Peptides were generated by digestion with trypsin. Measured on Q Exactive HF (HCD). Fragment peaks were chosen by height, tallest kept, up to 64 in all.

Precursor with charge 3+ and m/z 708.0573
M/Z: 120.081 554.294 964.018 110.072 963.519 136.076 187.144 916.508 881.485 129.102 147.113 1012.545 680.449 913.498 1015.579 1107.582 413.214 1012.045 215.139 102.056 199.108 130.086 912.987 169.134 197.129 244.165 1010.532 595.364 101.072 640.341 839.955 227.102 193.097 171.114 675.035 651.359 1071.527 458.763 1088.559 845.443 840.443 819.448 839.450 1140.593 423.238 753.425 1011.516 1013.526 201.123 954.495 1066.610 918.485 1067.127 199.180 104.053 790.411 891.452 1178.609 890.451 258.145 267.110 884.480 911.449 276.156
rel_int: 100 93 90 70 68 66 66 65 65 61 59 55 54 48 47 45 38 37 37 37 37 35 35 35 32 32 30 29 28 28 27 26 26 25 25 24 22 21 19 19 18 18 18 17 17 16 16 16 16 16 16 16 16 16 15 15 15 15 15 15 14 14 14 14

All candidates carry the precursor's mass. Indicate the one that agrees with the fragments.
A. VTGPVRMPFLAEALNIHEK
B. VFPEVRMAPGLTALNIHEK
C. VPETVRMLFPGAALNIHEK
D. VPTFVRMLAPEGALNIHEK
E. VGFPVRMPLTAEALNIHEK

(D)
Matching the b and y ions to the spectrum gives 9 for A, 6 for B, 8 for C, 15 for D and 7 for E.

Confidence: 0.99
Annotated peaks:
102.056 → imm. E
104.053 → imm. M
110.072 → imm. H
120.081 → imm. F
129.102 → y1-18
130.086 → y1-17
147.113 → y1
169.134 → a2
171.114 → internal PT-28
197.129 → b2
199.108 → internal PT
227.102 → internal PE
258.145 → y2-18
267.110 → internal HE
276.156 → y2
413.214 → y3
554.294 → y10^2
640.341 → y5
675.035 → y18^3
753.425 → y6
881.485 → y8
912.987 → y16^2
963.519 → y17^2
964.018 → y17^2 isotope
1010.532 → y9
1012.045 → y18^2
1012.545 → y18^2 isotope
1015.579 → b9
1107.582 → y10
1178.609 → y11